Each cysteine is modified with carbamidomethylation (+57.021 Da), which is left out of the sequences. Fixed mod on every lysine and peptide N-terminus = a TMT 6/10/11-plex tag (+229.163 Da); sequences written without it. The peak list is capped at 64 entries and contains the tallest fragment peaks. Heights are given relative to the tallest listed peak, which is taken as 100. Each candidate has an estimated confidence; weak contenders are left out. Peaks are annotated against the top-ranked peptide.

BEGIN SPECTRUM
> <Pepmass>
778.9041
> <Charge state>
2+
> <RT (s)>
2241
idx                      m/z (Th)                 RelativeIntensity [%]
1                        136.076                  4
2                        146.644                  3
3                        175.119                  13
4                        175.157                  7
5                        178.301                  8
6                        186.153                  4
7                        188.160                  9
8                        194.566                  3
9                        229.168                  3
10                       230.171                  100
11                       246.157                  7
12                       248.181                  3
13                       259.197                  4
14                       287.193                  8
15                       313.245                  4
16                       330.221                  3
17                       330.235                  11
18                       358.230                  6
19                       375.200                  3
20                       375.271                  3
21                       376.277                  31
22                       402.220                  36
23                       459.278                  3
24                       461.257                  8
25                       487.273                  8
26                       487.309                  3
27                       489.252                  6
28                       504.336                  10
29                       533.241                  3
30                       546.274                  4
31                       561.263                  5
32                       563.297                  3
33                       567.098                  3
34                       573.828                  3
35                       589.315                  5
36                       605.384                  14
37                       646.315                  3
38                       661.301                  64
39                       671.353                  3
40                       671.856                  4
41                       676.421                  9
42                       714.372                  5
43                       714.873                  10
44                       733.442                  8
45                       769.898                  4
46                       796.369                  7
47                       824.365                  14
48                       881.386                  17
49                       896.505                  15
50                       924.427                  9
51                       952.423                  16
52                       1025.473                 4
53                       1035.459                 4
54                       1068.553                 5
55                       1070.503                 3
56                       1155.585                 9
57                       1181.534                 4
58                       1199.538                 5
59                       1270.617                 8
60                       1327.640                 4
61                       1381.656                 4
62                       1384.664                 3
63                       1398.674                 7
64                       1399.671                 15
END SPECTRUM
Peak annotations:
230.171 → cleaved tag
661.301 → b5
402.220 → b2
376.277 → y1
881.386 → b7
952.423 → b8
896.505 → y6
605.384 → y3
824.365 → b6
504.336 → y2
676.421 → y4
924.427 → a8
1155.585 → y9
733.442 → y5
1270.617 → y10
461.257 → a3
287.193 → b1
796.369 → a6
489.252 → b3
1068.553 → y8
1181.534 → b10
769.898 → precursor-H2O++
1035.459 → b9-H2O
136.076 → imm. Y
546.274 → b4
259.197 → a1
487.309 → y2-NH3
Assignment: GDSGDYGATQK
Assignment confidence: 99%
Could also be: none in contention
Modified residues: only the fixed ones | Monoisotopic mass: 1555.7884 Da | Explained intensity: 68% | Measured neutral mass: 1555.794 Da

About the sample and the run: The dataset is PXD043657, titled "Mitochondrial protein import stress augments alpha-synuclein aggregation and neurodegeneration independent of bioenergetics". Species: Mus musculus. Recorded for this sample: material: spinal cord, Triton X-100 insoluble fraction; extract: 0.5% Triton X-100 insoluble fraction. The peptides result from digestion with trypsin. The mass spectrometer was Orbitrap Fusion Lumos.